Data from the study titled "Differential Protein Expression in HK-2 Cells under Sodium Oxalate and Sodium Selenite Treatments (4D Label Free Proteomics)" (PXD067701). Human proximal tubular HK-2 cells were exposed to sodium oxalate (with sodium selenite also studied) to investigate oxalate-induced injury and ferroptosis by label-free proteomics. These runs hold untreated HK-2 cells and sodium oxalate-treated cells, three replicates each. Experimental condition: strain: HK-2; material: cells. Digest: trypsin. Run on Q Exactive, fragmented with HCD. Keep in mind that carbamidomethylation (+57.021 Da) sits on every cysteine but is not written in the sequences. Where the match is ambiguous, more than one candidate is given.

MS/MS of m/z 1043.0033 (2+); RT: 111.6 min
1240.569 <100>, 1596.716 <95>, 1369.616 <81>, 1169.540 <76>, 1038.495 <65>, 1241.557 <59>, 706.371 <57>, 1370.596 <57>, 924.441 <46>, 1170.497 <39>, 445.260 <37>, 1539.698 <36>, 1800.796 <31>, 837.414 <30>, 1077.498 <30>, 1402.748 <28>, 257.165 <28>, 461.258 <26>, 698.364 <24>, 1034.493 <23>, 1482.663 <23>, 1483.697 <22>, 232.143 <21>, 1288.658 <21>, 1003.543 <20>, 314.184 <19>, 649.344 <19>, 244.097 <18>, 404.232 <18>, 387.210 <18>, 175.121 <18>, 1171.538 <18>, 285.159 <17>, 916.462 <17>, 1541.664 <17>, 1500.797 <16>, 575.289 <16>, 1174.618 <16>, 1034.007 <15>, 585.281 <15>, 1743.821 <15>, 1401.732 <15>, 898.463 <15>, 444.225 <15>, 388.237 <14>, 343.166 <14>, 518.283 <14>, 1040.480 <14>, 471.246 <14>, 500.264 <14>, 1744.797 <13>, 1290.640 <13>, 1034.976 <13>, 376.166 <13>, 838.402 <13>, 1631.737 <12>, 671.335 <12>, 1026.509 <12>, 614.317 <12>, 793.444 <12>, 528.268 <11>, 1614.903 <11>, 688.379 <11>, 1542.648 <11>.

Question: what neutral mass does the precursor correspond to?
Mass (neutral) 2083.992 Da, computed as (m/z − 1.00728) × 2.

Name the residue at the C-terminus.
Arginine (R).

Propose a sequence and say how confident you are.
GGGIGFGGLEAMNSMGGFGGVGR
Estimated confidence: near certain, 99%
Other possibilities: none in contention

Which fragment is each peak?
| m/z | ion |
|---|---|
| 1240.569 | y13+ |
| 1596.716 | y17+ |
| 1369.616 | y14+ |
| 1169.540 | y12+ |
| 1038.495 | y11+ |
| 706.371 | y8+ |
| 924.441 | y10+ |
| 445.260 | y5+ |
| 1539.698 | y16+ |
| 1800.796 | y19+ |
| 837.414 | y9+ |
| 257.165 | a4+ |
| 698.364 | b9-H2O+ |
| 1034.493 | p-NH3++ |
| 1482.663 | y15+ |
| 232.143 | y2+ |
| 314.184 | y3-NH3+ |
| 649.344 | y7+ |
| 175.121 | y1+ |
| 285.159 | b4+ |
| 916.462 | b11+ |
| 575.289 | y6-NH3+ |
| 1034.007 | p-H2O++ |
| 585.281 | b8-H2O+ |
| 1743.821 | y18+ |
| 898.463 | b11-H2O+ |
| 388.237 | y4+ |
| 471.246 | b6-H2O+ |
| 528.268 | b7-H2O+ |

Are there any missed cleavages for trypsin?
No site was missed.